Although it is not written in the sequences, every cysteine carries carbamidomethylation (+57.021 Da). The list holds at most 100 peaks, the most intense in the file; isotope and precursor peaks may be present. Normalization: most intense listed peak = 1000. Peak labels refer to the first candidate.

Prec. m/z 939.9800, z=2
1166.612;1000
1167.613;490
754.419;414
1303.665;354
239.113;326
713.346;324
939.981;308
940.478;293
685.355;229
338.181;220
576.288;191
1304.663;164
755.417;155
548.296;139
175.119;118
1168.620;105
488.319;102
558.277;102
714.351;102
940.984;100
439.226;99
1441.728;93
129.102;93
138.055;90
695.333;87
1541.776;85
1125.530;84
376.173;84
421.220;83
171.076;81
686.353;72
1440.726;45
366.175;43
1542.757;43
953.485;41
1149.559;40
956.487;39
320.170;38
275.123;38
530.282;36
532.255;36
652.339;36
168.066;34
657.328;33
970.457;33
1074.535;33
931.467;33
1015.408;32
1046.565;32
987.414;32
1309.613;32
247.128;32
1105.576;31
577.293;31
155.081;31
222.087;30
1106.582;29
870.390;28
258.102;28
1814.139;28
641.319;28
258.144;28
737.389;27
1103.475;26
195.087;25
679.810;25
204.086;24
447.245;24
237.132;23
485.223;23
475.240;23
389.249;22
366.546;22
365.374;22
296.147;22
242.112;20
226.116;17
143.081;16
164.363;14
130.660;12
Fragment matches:
175.119 → y1 +R
389.249 → y3 +TL
488.319 → y4 +V
754.419 → y6 +HE
1166.612 → y10
1303.665 → y11 +H
652.339 → y11^2
1440.726 → y12 +H
1541.776 → y13 +T
239.113 → b2 +TH
338.181 → b3 +V
439.226 → b4 +T
576.288 → b5 +H
713.346 → b6 +H
1125.530 → b10
737.389 → y6-NH3
320.170 → b3-H2O
421.220 → b4-H2O
558.277 → b5-H2O
695.333 → b6-H2O
548.296 → a5
685.355 → a6
931.467 → prec-NH3^2
939.981 → prec^2
237.132 → internal HV
247.128 → internal HH-CO
275.123 → internal HH
366.175 → internal HEV
376.173 → internal THH
475.240 → internal HVTH
577.293 → b5+i
686.353 → a6+i
714.351 → b6+i
755.417 → y6+i
940.478 → prec^2+i
940.984 → prec^2+2i
1167.613 → y10+i
1168.620 → y10+2i
1304.663 → y11+i
Top candidate: THVTHHPISDHEVTLR (confidence 0.99)
PTMs: none | Formula: C81H127N27O25 | Matched intensity: 82% | Precursor neutral mass: 1877.945 Da | Stretches of unproven order: T1-H2, P7-D10, H11-E12, T14-L15

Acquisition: The analysed material came from Homo sapiens. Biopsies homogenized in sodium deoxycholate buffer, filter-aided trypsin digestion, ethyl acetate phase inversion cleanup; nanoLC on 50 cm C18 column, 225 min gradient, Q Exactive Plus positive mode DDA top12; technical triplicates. Sample conditions: material: colon mucosa biopsy; clinical group: rheumatoid arthritis, gastrointestinal healthy; method: label-free LC-MS/MS, Q Exactive Plus, positive DDA. Frag. method: HCD.